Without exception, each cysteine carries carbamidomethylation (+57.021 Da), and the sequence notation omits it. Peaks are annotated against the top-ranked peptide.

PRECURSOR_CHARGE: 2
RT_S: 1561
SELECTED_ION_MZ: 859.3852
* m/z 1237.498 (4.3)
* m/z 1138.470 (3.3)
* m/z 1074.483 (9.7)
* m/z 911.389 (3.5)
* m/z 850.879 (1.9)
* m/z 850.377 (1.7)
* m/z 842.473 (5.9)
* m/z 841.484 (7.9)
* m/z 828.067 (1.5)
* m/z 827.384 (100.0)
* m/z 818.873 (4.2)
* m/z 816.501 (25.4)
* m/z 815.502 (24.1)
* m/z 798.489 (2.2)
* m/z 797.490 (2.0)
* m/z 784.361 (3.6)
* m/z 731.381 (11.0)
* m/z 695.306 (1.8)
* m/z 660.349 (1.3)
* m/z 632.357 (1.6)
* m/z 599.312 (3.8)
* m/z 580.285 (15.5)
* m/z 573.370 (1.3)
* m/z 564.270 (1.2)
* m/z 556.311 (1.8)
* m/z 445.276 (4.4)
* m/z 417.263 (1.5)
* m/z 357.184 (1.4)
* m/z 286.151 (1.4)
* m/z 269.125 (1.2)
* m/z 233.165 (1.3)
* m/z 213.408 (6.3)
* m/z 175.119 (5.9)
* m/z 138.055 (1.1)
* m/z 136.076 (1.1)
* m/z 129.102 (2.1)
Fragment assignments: parent-CH4SO++ 827.38; y(5)+ 580.29; b(10)-CH4SO+ 1074.48; y(1)+ 175.12; y(8)+ 911.39; b(10)+ 1138.47; parent-NH3++ 850.88; y(6)+ 695.31; parent-H2O++ 850.38; a(6)+ 632.36; b(3)+ 417.26; y(3)-NH3+ 286.15; a(2)+ 233.17; b(6)+ 660.35; imm. Y 136.08
Ranking:
- IFRGGEM(+15.99)SEDYNGAR (0.90)
Modifications: oxidation on M7 | Calculated mass: 1716.7526 Da | Matched intensity: 56% | Cleavages seen: 6 of 14 | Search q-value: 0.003 | From protein: Protein disulfide-isomerase (DPMN_114495, A0A9D4QRL5) | Organism: Dreissena polymorpha | Observed mass: 1716.756 Da | Order not shown by the fragments: I1-R3, G4-E6, S8-E9, Y11-A14

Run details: The sample was taken from Dreissena polymorpha. The digesting enzyme was trypsin. Source instrument: Q Exactive.